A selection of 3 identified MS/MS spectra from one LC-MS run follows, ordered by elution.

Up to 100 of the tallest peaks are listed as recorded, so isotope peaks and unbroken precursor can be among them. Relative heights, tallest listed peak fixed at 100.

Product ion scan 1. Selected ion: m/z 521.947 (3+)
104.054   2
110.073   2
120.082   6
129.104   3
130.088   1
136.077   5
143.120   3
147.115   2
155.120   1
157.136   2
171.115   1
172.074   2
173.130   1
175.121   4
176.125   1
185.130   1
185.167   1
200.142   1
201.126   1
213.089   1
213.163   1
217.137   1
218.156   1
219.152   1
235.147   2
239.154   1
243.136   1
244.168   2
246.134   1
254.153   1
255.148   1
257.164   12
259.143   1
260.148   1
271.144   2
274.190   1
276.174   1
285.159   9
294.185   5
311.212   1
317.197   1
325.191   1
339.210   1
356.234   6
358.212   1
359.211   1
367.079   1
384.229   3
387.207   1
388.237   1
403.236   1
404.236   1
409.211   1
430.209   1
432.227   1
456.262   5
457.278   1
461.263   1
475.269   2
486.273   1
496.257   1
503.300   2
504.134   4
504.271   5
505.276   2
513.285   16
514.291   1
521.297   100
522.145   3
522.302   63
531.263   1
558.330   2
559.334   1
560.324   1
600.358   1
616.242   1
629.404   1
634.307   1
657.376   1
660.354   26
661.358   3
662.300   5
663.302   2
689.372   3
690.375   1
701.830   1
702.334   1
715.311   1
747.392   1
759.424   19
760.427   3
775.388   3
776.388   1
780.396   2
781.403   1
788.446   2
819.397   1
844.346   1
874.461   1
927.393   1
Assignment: GRTDTMIVMTVNPK selected as M+1 (0.90)
Ion assignments:
104.05: imm M
129.10: y1-H2O
130.09: y1-NH3
147.12: y1
244.17: y2
358.21: y3
430.21: b4
457.28: y4
531.26: b5
558.33: y5
559.33: y5 isotope
634.31: a6
662.30: b6
663.30: b6 isotope
689.37: y6
690.38: y6 isotope
747.39: a7
775.39: b7
776.39: b7 isotope
788.45: y7
874.46: b8

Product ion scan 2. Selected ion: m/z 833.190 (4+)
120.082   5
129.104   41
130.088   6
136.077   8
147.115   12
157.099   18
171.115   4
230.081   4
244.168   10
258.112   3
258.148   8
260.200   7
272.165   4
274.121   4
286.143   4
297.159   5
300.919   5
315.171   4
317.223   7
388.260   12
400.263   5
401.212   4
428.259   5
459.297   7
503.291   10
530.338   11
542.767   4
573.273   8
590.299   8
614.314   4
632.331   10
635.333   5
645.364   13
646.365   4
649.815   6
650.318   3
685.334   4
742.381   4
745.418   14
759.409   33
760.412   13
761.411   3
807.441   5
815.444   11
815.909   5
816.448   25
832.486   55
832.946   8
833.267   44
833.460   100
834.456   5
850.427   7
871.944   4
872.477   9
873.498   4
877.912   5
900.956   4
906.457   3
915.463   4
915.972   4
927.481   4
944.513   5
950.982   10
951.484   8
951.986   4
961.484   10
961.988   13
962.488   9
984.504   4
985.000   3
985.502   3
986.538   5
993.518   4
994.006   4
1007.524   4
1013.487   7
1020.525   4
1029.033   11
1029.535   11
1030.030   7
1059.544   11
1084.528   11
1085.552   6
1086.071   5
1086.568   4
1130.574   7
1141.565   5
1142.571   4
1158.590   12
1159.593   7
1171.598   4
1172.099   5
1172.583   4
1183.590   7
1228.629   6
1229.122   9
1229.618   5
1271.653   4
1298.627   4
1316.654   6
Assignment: GVTGLELADILHIDHDNTAALGDNLNDAAQIK selected as M+2 (0.98)
Ion assignments:
129.10: a2
130.09: y1-NH3
147.12: y1
157.10: b2
171.12: internal GL
230.08: internal DN
258.11: internal DAA
258.15: b3
260.20: y2
272.17: internal TGL
286.14: internal LGD
297.16: b4-H2O
315.17: b4
388.26: y3
400.26: a5
428.26: b5
459.30: y4
530.34: y5
542.77: y10-NH3²⁺
645.36: y6
646.37: y6 isotope
742.38: y7-NH3
759.41: y7
760.41: y7 isotope
761.41: y7 2nd isotope
984.50: b19-H2O²⁺
985.00: b19-H2O²⁺ isotope
985.50: b19-H2O²⁺ 2nd isotope
986.54: y9
993.52: b19²⁺
1020.53: b20-NH3²⁺
1029.03: b20²⁺
1029.54: b20²⁺ isotope
1030.03: b20²⁺ 2nd isotope
1084.53: y10-NH3
1141.57: y11-NH3
1142.57: y11-NH3 isotope
1158.59: y11
1159.59: y11 isotope
1171.60: b23²⁺
1172.10: b23²⁺ isotope
1228.63: b24²⁺
1229.12: b24²⁺ isotope
1229.62: b24²⁺ 2nd isotope

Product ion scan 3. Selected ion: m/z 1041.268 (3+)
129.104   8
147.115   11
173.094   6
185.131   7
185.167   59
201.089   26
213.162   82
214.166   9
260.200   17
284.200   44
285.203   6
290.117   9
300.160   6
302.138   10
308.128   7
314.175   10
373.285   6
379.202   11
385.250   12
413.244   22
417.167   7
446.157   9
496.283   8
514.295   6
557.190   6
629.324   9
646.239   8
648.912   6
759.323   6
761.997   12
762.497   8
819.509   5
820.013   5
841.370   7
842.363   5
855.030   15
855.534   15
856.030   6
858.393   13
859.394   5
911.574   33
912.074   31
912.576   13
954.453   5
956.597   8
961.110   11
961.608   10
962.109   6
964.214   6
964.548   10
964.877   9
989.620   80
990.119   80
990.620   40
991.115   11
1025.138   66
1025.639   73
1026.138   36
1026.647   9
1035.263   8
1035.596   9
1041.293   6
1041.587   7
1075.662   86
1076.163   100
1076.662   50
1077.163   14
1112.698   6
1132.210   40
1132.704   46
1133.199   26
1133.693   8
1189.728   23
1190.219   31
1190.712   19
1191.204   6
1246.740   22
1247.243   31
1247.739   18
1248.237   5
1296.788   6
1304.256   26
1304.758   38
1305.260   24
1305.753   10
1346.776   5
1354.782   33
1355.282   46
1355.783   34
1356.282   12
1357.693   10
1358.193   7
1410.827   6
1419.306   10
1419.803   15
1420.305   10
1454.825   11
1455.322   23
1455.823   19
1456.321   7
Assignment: VLAETDNDLTAGVIADILAIRPASVTQIIK selected as M+1 (0.99)
Ion assignments:
129.10: y1-H2O
147.12: y1
173.09: internal TA
185.13: internal LA
185.17: a2
201.09: internal AE
213.16: b2
214.17: b2 isotope
260.20: y2
284.20: b3
285.20: b3 isotope
300.16: internal IAD
302.14: internal AET
314.18: internal LAE
373.29: y3
385.25: a4
413.24: b4
417.17: internal AETD
446.16: internal TDND
496.28: b5-H2O
514.30: b5
629.32: b6
648.91: y12²⁺
762.00: y14²⁺
762.50: y14²⁺ isotope
819.51: y15²⁺
820.01: y15²⁺ isotope
841.37: b8-NH3
855.03: y16²⁺
855.53: y16²⁺ isotope
856.03: y16²⁺ 2nd isotope
858.39: b8
859.39: b8 isotope
911.57: y17²⁺
912.07: y17²⁺ isotope
912.58: y17²⁺ 2nd isotope
954.45: b9-NH3
956.60: y9
961.11: y18²⁺
961.61: y18²⁺ isotope
962.11: y18²⁺ 2nd isotope
989.62: y19²⁺
990.12: y19²⁺ isotope
990.62: y19²⁺ 2nd isotope
991.12: y19²⁺ 3rd isotope
1025.14: y20²⁺
1025.64: y20²⁺ isotope
1026.14: y20²⁺ 2nd isotope
1026.65: y20²⁺ 3rd isotope
1035.26: parent-NH3³⁺
1035.60: parent-NH3³⁺ isotope
1075.66: y21²⁺
1076.16: y21²⁺ isotope
1076.66: y21²⁺ 2nd isotope
1077.16: y21²⁺ 3rd isotope
1112.70: y10
1132.21: y22²⁺
1132.70: y22²⁺ isotope
1133.20: y22²⁺ 2nd isotope
1133.69: y22²⁺ 3rd isotope
1189.73: y23²⁺
1190.22: y23²⁺ isotope
1190.71: y23²⁺ 2nd isotope
1191.20: y23²⁺ 3rd isotope
1246.74: y24²⁺
1247.24: y24²⁺ isotope
1247.74: y24²⁺ 2nd isotope
1248.24: y24²⁺ 3rd isotope
1304.26: y25²⁺
1304.76: y25²⁺ isotope
1305.26: y25²⁺ 2nd isotope
1305.75: y25²⁺ 3rd isotope
1354.78: y26²⁺
1355.28: y26²⁺ isotope
1355.78: y26²⁺ 2nd isotope
1356.28: y26²⁺ 3rd isotope
1419.31: y27²⁺
1419.80: y27²⁺ isotope
1420.31: y27²⁺ 2nd isotope
1454.83: y28²⁺
1455.32: y28²⁺ isotope
1455.82: y28²⁺ 2nd isotope
1456.32: y28²⁺ 3rd isotope

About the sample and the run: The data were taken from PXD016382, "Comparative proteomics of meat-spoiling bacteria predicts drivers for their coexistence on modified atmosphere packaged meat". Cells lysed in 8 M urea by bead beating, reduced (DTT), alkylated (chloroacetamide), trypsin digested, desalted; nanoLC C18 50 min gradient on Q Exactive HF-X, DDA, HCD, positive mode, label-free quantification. Recorded for this sample: material: bacterial cells; medium: meat simulation medium; time: exponential growth phase. The peptides come from proteins digested with trypsin. MS/MS on Q Exactive HF-X, fragmentation by HCD.